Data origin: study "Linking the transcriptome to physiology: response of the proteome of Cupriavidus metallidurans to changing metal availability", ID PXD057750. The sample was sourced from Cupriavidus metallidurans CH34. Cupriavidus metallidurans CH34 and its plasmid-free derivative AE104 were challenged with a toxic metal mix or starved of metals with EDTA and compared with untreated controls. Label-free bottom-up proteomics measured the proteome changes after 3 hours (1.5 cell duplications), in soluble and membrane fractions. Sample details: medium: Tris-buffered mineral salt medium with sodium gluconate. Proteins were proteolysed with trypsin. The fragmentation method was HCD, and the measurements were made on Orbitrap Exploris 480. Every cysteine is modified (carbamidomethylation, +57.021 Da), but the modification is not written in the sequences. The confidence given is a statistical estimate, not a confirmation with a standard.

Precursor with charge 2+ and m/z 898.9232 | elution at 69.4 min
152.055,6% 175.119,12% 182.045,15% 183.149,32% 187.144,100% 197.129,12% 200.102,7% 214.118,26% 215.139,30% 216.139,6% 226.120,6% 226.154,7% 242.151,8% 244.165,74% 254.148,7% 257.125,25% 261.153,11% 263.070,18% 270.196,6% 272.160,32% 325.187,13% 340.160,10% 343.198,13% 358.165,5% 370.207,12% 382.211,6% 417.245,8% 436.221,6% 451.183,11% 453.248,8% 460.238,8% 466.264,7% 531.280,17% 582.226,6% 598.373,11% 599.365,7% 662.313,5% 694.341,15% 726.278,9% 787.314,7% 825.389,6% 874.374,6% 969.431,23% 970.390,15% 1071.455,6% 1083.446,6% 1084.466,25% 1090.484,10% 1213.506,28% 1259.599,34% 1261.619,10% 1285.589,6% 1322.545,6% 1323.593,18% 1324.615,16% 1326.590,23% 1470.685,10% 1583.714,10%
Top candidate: TIGAQLEDGSMYATDPK
Confidence: very high, 99%
Elemental formula: C76H121N19O29S
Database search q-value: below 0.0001
Order not shown by the fragments: T1-I2, G9-S10, T14-D15, P16-K17
Peak labels: a2 = 187.144; b2-H2O = 197.129; int. AQ = 200.102; b2 = 215.139; y2-H2O = 226.154; int. QL = 242.151; y2 = 244.165; b3-H2O = 254.148; int. GAQ = 257.125; b3 = 272.160; b4-H2O = 325.187; b4 = 343.198; int. IGAQ = 370.207; int. YATD = 451.183; b5-H2O = 453.248; y4 = 460.238; y5 = 531.280; y6 = 694.341; y7 = 825.389; y9 = 969.431; y10 = 1084.466; y11 = 1213.506; y12 = 1326.590